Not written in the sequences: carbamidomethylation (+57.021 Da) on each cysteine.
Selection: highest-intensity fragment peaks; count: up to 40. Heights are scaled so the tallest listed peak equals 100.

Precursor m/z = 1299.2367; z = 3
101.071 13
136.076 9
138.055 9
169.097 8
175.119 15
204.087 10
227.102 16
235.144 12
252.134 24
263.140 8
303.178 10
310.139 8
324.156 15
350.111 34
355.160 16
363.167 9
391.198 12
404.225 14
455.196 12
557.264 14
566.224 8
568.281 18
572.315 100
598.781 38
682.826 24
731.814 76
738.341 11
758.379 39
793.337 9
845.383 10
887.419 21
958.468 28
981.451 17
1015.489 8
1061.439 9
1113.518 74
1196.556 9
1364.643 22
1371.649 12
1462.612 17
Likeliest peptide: YVEPPEMIGPM[Oxidation]LPEQFSDEVEPAT[Phospho]PEEGEPATQR
Est. probability: 45%
Lower-ranked matches: YVEPPEM[Oxidation]IGPMLPEQFSDEVEPAT[Phospho]PEEGEPATQR 40%
Source protein: G antigen 10 (GAGE10, A6NGK3) | Location: 16-49 | Protein's organism: Homo sapiens
What each peak is for the leading candidate:
101.071 imm(Q)
136.076 imm(Y)
169.097 internal PA
175.119 y1
227.102 internal EP
235.144 a2
263.140 b2
303.178 y2
324.156 internal EPP
350.111 internal PAT[Phospho]
355.160 internal PEQ
363.167 internal QFS
404.225 y3
455.196 internal PPEM
557.264 y10(2+)
568.281 b5-H2O
572.315 y5
598.781 y11-H3PO4(2+)
682.826 y13-H3PO4(2+)
731.814 y13(2+)
758.379 y7
887.419 y8
1113.518 b10
1196.556 y11-H3PO4
1364.643 y13-H3PO4
1462.612 y13

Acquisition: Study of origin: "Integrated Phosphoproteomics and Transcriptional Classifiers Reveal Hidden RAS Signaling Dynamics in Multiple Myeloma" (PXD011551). The sample material stems from Homo sapiens. Sample conditions: health: multiple myeloma; strain: AMO-1; extract: phosphopeptide enrichment (Fe3+-IMAC). Proteins were digested with trypsin. Fragmentation by HCD; spectra measured on Q Exactive Plus.